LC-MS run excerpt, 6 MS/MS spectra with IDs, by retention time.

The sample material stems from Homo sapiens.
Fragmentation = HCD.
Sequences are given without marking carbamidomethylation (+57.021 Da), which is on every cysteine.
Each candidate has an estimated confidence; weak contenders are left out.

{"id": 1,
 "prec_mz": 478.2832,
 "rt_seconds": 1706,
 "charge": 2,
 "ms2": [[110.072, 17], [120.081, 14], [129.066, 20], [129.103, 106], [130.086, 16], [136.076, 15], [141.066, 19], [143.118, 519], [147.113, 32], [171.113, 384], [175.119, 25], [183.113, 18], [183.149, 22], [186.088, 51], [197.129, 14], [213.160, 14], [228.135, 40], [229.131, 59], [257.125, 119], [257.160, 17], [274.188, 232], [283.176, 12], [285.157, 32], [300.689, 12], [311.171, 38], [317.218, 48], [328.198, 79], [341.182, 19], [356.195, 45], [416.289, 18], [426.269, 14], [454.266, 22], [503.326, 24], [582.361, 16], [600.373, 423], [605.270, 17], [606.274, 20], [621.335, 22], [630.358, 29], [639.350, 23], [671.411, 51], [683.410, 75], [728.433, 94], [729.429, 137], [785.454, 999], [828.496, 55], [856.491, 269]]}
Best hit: VAGGAPSVGIK, probability 99%
Annotated peaks: AG internal (129.066) | y1-H2O (129.103) | y1-NH3 (130.086) | a2 (143.118) | y1 (147.113) | b2 (171.113) | AGG internal (186.088) | b3 (228.135) | AGGA internal (257.125) | a4 (257.160) | b4 (285.157) | y6++ (300.689) | y3 (317.218) | a5 (328.198) | PSVG internal (341.182) | b5 (356.195) | y4 (416.289) | PSVGI internal (454.266) | y6-H2O (582.361) | y6 (600.373) | b8-H2O (621.335) | b8 (639.350) | y7 (671.411) | y8 (728.433) | y9 (785.454) | y10 (856.491)

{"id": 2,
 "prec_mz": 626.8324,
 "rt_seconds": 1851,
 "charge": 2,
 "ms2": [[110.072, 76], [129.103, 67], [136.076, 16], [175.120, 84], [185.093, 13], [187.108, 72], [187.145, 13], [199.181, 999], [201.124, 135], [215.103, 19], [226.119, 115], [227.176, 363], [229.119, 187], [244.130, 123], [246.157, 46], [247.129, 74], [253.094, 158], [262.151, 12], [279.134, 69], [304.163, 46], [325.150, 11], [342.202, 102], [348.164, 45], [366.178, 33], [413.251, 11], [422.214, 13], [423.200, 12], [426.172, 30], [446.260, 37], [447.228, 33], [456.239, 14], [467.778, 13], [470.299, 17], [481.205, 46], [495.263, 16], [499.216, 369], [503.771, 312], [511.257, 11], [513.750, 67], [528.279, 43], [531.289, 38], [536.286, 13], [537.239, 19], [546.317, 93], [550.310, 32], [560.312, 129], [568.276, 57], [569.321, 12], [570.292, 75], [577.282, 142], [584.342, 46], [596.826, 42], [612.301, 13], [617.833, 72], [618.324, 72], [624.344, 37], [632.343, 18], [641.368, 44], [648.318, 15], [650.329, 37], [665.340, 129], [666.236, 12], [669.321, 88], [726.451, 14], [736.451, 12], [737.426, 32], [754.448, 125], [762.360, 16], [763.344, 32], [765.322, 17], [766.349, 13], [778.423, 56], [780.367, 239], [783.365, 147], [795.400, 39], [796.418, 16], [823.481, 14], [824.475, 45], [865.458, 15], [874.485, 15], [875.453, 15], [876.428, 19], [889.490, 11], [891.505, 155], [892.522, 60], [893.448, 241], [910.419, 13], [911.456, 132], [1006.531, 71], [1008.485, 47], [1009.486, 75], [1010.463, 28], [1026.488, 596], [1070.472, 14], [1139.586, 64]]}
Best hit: IIDKNGIHDLD, probability 99%
Annotated peaks: Imm-H (110.072) | a2 (199.181) | b2 (227.176) | y2-H2O (229.119) | DK internal (244.130) | y2 (247.129) | HD internal (253.094) | b3 (342.202) | IHD internal (366.178) | KNGI internal (413.251) | NGIH internal (422.214) | GIHD internal (423.200) | b8++ (446.260) | y8-H2O++ (447.228) | y8++ (456.239) | b4 (470.299) | y4-H2O (481.205) | b9-NH3++ (495.263) | y4 (499.216) | b9++ (503.771) | y9++ (513.750) | b10++ (560.312) | y10++ (570.292) | b5 (584.342) | y5 (612.301) | precursor-H2O++ (617.833) | precursor-NH3++ (618.324) | b6-NH3 (624.344) | b6 (641.368) | y6 (669.321) | a7 (726.451) | b7-NH3 (737.426) | b7 (754.448) | y7 (783.365) | b8-NH3 (874.485) | b8 (891.505) | y8-H2O (893.448) | y8 (911.456) | b9 (1006.531) | y9-H2O (1008.485) | y9 (1026.488) | y10 (1139.586)

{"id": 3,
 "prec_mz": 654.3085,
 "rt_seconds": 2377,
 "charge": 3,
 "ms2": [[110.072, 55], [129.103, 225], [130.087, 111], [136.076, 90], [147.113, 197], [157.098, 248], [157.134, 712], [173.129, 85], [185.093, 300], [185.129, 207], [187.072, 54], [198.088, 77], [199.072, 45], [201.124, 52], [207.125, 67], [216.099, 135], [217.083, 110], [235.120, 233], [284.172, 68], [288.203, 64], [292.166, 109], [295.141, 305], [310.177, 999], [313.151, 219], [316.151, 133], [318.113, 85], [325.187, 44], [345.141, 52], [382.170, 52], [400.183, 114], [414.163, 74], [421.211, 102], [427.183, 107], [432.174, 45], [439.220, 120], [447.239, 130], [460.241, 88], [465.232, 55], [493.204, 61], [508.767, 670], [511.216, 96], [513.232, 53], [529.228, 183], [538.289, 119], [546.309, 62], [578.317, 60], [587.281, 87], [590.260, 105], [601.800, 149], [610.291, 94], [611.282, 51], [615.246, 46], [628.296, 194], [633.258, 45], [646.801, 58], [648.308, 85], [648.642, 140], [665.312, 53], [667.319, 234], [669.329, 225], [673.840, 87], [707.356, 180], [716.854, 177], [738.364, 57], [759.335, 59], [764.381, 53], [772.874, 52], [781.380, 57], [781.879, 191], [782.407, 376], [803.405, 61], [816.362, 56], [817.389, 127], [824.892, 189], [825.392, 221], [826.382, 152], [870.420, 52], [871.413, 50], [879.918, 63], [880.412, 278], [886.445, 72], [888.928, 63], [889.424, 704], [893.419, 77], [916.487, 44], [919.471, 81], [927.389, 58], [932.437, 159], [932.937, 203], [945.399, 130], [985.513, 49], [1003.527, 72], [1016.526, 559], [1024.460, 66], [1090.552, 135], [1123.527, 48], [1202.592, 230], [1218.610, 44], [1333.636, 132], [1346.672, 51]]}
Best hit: PSQSEVMGEPHLMVEYK, probability 99%
Annotated peaks: Imm-H (110.072) | y1-H2O (129.103) | y1-NH3 (130.087) | Imm-Y (136.076) | y1 (147.113) | a2 (157.098) | b2 (185.093) | GE internal (187.072) | SQ-H2O internal (198.088) | SE-H2O internal (199.072) | PH-CO internal (207.125) | SQ internal (216.099) | SE internal (217.083) | PH internal (235.120) | y2-H2O (292.166) | b3-H2O (295.141) | y2 (310.177) | b3 (313.151) | SEV internal (316.151) | MGE internal (318.113) | QSE internal (345.141) | b4-H2O (382.170) | b4 (400.183) | y3-H2O (421.211) | SQSE internal (432.174) | y3 (439.220) | y7++ (460.241) | y8++ (508.767) | b5-H2O (511.216) | b5 (529.228) | y4 (538.289) | PHLMV internal (578.317) | b11++ (590.260) | y10++ (601.800) | b6-H2O (610.291) | b6 (628.296) | b12++ (646.801) | precursor-H2O+++ (648.308) | precursor-NH3+++ (648.642) | y11++ (667.319) | y5 (669.329) | PHLMVE internal (707.356) | y12++ (716.854) | b7 (759.335) | y13++ (781.380) | y6 (782.407) | b8 (816.362) | y14++ (824.892) | y14++ iso1 (825.392) | b15++ (826.382) | y15-H2O++ (879.918) | y15-NH3++ (880.412) | y15++ (888.928) | y7 (919.471) | b9-H2O (927.389) | y16++ (932.437) | y16++ iso1 (932.937) | b9 (945.399) | y8 (1016.526) | y10 (1202.592) | y11 (1333.636)

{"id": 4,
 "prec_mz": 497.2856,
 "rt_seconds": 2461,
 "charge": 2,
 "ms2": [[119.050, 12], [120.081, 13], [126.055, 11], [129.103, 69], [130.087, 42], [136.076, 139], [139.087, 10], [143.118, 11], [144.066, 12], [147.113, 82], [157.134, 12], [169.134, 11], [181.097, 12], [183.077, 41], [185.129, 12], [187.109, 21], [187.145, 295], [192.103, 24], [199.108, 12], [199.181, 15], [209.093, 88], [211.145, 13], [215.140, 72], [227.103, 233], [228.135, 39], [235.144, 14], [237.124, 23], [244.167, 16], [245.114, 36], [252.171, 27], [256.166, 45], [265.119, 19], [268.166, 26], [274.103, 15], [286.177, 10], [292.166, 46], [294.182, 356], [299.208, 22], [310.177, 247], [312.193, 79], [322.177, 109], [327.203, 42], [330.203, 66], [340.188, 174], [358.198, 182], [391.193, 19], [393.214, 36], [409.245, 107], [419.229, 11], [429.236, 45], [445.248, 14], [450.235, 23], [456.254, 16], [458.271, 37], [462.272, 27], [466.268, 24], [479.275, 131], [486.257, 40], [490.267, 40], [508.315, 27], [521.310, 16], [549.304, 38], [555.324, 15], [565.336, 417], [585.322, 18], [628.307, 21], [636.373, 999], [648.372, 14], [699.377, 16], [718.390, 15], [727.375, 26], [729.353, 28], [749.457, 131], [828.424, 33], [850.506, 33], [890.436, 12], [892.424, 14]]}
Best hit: (+42.01)-TTIAGVVYK, probability 99%
Annotated peaks: y1-H2O (129.103) | y1-NH3 (130.087) | Imm-Y (136.076) | b1 (144.066) | y1 (147.113) | IA-CO internal (157.134) | IA internal (185.129) | TI-CO internal (187.145) | TI internal (215.140) | b2-H2O (227.103) | AGV internal (228.135) | b2 (245.114) | GVV internal (256.166) | TIA-H2O internal (268.166) | TIA internal (286.177) | y2-H2O (292.166) | y2 (310.177) | AGVV internal (327.203) | a3 (330.203) | b3-H2O (340.188) | b3 (358.198) | y3 (409.245) | GVVY internal (419.229) | b4 (429.236) | b5 (486.257) | y4 (508.315) | y5 (565.336) | b6 (585.322) | y6 (636.373) | y7 (749.457) | y8 (850.506)

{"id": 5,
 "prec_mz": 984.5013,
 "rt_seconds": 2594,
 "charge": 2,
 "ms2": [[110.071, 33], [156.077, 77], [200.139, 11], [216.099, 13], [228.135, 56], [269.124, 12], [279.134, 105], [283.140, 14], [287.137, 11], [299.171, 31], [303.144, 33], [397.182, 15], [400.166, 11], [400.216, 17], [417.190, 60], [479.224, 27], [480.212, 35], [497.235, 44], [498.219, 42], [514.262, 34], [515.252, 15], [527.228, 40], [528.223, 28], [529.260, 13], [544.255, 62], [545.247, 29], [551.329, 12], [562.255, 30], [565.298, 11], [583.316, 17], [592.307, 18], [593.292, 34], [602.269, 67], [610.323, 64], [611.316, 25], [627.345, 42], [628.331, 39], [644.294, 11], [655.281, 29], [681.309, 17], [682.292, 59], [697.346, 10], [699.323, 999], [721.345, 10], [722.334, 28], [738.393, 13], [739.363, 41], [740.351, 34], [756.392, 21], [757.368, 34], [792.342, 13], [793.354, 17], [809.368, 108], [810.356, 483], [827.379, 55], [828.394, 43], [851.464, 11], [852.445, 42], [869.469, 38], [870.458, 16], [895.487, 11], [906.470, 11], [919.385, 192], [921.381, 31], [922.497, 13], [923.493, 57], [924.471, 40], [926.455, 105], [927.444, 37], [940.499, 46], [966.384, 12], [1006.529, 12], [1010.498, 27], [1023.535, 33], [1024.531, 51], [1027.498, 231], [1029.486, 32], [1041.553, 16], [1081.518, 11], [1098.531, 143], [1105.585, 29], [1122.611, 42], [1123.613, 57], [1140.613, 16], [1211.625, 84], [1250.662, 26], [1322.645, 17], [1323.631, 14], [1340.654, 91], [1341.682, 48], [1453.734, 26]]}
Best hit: LNATNIELATVQPGQNFH at M+1, probability 90%
Annotated peaks: Imm-H (110.071) | y1 (156.077) | a2 (200.139) | TN internal (216.099) | b2 (228.135) | NAT-H2O internal (269.124) | QPG internal (283.140) | NAT internal (287.137) | b3 (299.171) | y2 (303.144) | PGQN internal (397.182) | y3-NH3 (400.166) | b4 (400.216) | y3 (417.190) | b5-NH3 (497.235) | b5 (514.262) | y4-NH3 (528.223) | PGQNF internal (544.255) | y4 (545.247) | y5 (602.269) | b6-NH3 (610.323) | b6 (627.345) | y6-NH3 (682.292) | y6 (699.323) | b7-NH3 (739.363) | b7 (756.392) | y7-NH3 (810.356) | y7 (827.379) | b8-H2O (851.464) | b8-NH3 (852.445) | b8 (869.469) | b9-H2O (922.497) | b9-NH3 (923.493) | y8 (926.455) | y17++ (927.444) | b9 (940.499) | b10-H2O (1023.535) | b10-NH3 (1024.531) | y9 (1027.498) | b10 (1041.553) | y10-NH3 (1081.518) | y10 (1098.531) | b11-H2O (1122.611) | b11-NH3 (1123.613) | b11 (1140.613) | y11 (1211.625) | b12-H2O (1250.662) | y12-H2O (1322.645) | y12-NH3 (1323.631) | y12 (1340.654) | y13 (1453.734)

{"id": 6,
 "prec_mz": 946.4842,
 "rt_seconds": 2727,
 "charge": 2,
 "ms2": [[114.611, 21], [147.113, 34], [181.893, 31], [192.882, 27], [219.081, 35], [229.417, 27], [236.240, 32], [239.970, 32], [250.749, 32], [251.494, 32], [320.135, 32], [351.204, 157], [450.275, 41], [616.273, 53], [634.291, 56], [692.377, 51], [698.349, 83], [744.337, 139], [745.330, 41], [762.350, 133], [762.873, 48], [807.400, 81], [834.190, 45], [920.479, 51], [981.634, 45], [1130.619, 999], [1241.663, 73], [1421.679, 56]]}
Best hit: GSASAM(+15.99)LQPLLDNQVGFK, probability 90%
Annotated peaks: y1 (147.113) | AM(+15.99) internal (219.081) | y3 (351.204) | y4 (450.275) | b7-H2O (616.273) | b7 (634.291) | y6 (692.377) | b8-CH4SO (698.349) | b8-H2O (744.337) | b8-NH3 (745.330) | b8 (762.350) | y7 (807.400) | y8 (920.479) | y10 (1130.619) | y11-NH3 (1241.663)